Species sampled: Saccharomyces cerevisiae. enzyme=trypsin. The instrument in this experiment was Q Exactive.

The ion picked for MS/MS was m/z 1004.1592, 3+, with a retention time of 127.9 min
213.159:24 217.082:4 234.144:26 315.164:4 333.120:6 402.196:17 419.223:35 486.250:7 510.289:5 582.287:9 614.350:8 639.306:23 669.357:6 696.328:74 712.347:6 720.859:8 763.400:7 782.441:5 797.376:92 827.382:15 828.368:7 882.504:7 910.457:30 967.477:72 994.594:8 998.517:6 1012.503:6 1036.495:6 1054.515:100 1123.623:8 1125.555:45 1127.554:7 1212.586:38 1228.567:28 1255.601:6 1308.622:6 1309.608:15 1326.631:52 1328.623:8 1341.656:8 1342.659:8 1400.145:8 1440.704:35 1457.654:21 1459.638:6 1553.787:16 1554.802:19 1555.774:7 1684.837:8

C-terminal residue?
K (lysine).

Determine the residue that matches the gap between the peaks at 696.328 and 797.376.
A gap of 101.048 fits threonine (T), residue mass 101.048.

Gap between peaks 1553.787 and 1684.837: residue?
The observed gap, 131.050, agrees with the residue mass of methionine (M), 131.040.

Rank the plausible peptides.
LVSEGKPGILESDDLMNSASGLTGGYGQSK
Estimated probability: 99%

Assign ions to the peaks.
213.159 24 b2
217.082 4 internal SE
234.144 26 y2
315.164 4 internal EGK
333.120 6 internal MNS
402.196 17 y4-17
419.223 35 y4
486.250 7 b5
510.289 5 internal PGILE
582.287 9 y5
614.350 8 b6
639.306 23 y6
669.357 6 unassigned
696.328 74 y7
712.347 6 b14-17^2+
720.859 8 b14^2+
763.400 7 unassigned
782.441 5 unassigned
797.376 92 y8
827.382 15 unassigned
828.368 7 unassigned
882.504 7 unassigned
910.457 30 y9
967.477 72 y10
994.594 8 b10
998.517 6 unassigned
1012.503 6 unassigned
1036.495 6 y11-18
1054.515 100 y11
1123.623 8 b11
1125.555 45 y12
1127.554 7 unassigned
1212.586 38 y13
1228.567 28 unassigned
1255.601 6 unassigned
1308.622 6 y14-18
1309.608 15 y14-17
1326.631 52 y14
1328.623 8 unassigned
1341.656 8 unassigned
1342.659 8 unassigned
1400.145 8 unassigned
1440.704 35 b14
1457.654 21 y15
1459.638 6 unassigned
1553.787 16 b15
1554.802 19 b15 isotope
1555.774 7 unassigned
1684.837 8 b16

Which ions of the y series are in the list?
y2, y4, y5, y6, y7, y8, y9, y10, y11, y12, y13, y14 and y15.

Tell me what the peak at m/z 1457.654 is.
m/z 1457.654: y15, the last 15 residues (MNSASGLTGGYGQSK), charge 1+.

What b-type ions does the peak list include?
b2, b5, b6, b10, b11, b14, b15 and b16.

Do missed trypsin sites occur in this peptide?
No, none.